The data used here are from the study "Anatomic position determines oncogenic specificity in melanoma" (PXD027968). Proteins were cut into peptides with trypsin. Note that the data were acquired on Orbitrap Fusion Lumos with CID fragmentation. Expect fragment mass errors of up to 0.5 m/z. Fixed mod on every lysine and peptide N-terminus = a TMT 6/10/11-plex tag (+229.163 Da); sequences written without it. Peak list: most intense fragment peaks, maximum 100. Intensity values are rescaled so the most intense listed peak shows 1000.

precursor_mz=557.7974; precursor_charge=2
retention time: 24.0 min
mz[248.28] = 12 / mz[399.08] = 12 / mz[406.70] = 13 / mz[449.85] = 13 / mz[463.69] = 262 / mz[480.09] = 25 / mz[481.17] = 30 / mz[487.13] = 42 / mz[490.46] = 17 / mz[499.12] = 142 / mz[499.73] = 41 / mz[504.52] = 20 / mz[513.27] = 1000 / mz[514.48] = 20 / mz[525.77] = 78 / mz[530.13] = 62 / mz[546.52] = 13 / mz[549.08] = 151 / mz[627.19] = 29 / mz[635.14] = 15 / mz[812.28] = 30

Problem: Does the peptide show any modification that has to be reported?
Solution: Yes. Reportable: oxidation on M3.

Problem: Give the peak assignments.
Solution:
- 480.09: b2
- 627.19: b3
- 812.28: b5
- 463.69: b6^2
- 513.27: b7^2

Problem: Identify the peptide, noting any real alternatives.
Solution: HIM(+15.99)GQNVA
Conf.: 99%

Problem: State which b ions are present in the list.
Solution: b2, b3, b5, b6 and b7.